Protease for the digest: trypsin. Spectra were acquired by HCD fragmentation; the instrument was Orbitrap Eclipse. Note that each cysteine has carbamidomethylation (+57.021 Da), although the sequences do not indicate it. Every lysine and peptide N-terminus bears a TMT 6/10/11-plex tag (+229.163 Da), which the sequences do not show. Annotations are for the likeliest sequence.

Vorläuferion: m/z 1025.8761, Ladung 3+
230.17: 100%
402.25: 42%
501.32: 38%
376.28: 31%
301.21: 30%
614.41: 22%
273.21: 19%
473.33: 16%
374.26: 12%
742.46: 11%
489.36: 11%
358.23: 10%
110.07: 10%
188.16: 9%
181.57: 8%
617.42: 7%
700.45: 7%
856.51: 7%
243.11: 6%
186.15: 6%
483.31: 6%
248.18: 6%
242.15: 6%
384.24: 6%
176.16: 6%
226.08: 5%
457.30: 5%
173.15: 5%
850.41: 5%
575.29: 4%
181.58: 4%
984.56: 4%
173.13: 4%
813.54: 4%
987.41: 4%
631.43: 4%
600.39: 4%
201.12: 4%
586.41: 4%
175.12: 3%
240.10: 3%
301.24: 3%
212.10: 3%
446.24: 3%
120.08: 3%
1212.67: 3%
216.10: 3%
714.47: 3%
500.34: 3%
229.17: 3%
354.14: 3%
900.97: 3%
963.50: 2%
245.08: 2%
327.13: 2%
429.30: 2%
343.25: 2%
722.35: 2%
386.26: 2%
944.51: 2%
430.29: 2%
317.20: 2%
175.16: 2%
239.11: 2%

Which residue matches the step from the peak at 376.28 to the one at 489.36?
Gap 113.08: leucine or isoleucine (L/I), residue mass 113.08.

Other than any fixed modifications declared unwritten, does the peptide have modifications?
Yes. On the peptide: oxidation on M19.

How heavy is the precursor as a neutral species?
The m/z less the proton mass (1.00728), all multiplied by 3, is 3074.606 Da.

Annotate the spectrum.
y1+ +K (376.28) | y2+ +L (489.36) | y3+ +Q (617.42) | b1+ +A (301.21) | b2+ +T (402.25) | b3+ +V (501.32) | b4+ +L (614.41) | b5+ +Q (742.46) | b6+ +N (856.51) | b7+ +Q (984.56) | b9+ +LD (1212.67) | y3-NH3+ (600.39) | y4-CH4SO+ (700.45) | y5-CH4SO+ (813.54) | b2-H2O+ (384.24) | b3-H2O+ (483.31) | a1+ (273.21) | a2+ (374.26) | a3+ (473.33) | a4+ (586.41) | a5+ (714.47) | int(TV-CO) (173.13) | int(TV) (201.12) | int(SQ) (216.10) | int(LQ) (242.15) | int(QN) (243.11) | int(DE) (245.08) | intact tag (230.17)

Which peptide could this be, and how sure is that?
ATVLQNQLDESQQERNDLM(+15.99)QLK
Estimated probability: 99%

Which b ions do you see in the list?
b1, b2, b3, b4, b5, b6, b7 and b9.